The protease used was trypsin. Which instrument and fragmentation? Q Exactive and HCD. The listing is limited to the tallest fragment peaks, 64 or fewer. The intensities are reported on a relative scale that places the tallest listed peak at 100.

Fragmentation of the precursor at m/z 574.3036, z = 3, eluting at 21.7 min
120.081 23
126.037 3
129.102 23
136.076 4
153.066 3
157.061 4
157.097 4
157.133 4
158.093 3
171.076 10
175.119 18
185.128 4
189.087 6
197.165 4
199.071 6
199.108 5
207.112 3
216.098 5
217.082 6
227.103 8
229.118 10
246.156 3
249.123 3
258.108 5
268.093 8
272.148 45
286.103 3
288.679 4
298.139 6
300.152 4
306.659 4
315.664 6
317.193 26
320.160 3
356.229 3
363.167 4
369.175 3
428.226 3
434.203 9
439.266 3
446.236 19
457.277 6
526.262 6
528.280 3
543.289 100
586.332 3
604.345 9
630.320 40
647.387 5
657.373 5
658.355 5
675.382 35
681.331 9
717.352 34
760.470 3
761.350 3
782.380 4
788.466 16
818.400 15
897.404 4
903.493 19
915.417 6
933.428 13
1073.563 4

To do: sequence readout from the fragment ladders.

With a charge of 3+, the precursor at m/z 574.3036 amounts to 1719.889 Da as a neutral molecule.

y-ion series, C-terminus onward, starting at 19.018 (water plus a proton):
y1 175.119: +156.101 = R
y2 246.156: +71.037 = A
y3 317.193: +71.037 = A
y4 446.236: +129.043 = E
y5 543.289: +97.053 = P
y6 630.320: +87.031 = S
y7 717.352: +87.032 = S
y8 818.400: +101.048 = T
y9 933.428: +115.028 = D
Delta (MH+ - last y): 787.47 = an unresolved gap

b ions in order from the N-terminus, measured from a proton (1.007):
b? 356.229: +355.222 = an unresolved gap
b? 457.277: +101.048 = T
b? 604.345: +147.068 = F
b? 675.382: +71.037 = A
b? 788.466: +113.084 = L/I
b? 903.493: +115.027 = D

Reading, N- to C-terminus: [355.222 Da]TFALDTSSPEAAR (unresolved stretches are given as masses). Any L could be I.

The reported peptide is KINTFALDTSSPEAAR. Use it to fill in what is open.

The gap of 355.222 is KIN, calculated 355.222.
Calculated mass 1719.879 Da; observed 1719.889 Da.

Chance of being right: 99%
Matched peaks: immonium F 120.081, int. AL-CO 157.133, y1-NH3 158.093, int. TS-H2O 171.076, y1 175.119, int. AL 185.128, int. TS 189.087, int. DT-H2O 199.071, int. PE-CO 199.108, int. NT 216.098, int. DT 217.082, int. PE 227.103, int. LD 229.118, y2 246.156, int. TF 249.123, y5 2+ 272.148, int. PEA 298.139, y6-H2O 2+ 306.659, y6 2+ 315.664, y3 317.193, int. TFA 320.160, b3 356.229, int. NTF 363.167, int. PEAA 369.175, y4-H2O 428.226, int. NTFA 434.203, b4-H2O 439.266, y4 446.236, b4 457.277, y5-NH3 526.262, y5 543.289, b5-H2O 586.332, b5 604.345, y6 630.320, a6 647.387, b6-H2O 657.373, b6-NH3 658.355, b6 675.382, y7 717.352, a7 760.470, b7 788.466, y8 818.400, b8 903.493, y9-H2O 915.417, y9 933.428, b10-H2O 1073.563